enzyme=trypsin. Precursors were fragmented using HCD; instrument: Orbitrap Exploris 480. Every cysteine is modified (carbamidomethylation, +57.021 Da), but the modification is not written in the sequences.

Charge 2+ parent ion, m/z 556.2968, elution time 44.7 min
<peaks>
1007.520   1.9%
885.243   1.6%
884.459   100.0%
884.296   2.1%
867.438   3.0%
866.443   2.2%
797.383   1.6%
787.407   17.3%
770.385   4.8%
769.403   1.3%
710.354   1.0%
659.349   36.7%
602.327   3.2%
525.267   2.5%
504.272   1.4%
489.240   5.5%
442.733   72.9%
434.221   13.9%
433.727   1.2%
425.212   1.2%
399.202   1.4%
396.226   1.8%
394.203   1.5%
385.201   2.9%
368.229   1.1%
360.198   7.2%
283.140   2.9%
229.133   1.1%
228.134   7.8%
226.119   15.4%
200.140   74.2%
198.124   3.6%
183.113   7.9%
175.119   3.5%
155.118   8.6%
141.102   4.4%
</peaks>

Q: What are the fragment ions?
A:
- 175.119: y1
- 360.198: y3
- 489.240: y4
- 602.327: y5
- 659.349: y6
- 787.407: y7
- 394.203: y7^2
- 884.459: y8
- 442.733: y8^2
- 228.134: b2
- 769.403: y7-18
- 770.385: y7-17
- 385.201: y7-18^2
- 866.443: y8-18
- 867.438: y8-17
- 433.727: y8-18^2
- 434.221: y8-17^2
- 200.140: a2
- 198.124: int PQ-28
- 226.119: int PQ
- 283.140: int PQG
- 396.226: int IPQG
- 525.267: int PQGLE

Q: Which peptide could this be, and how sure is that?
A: NIPQGLEGQR
Estimated probability: 99%

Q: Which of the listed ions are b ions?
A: b2.

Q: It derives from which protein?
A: Vitellogenin-6 (BV898_04117, A0A1W0X3L9, Hypsibius exemplaris), residues 1130 to 1139.

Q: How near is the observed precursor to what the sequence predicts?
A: Referenced to the computed m/z of 556.2964, the error is +0.8 ppm.

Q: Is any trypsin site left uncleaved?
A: No, none.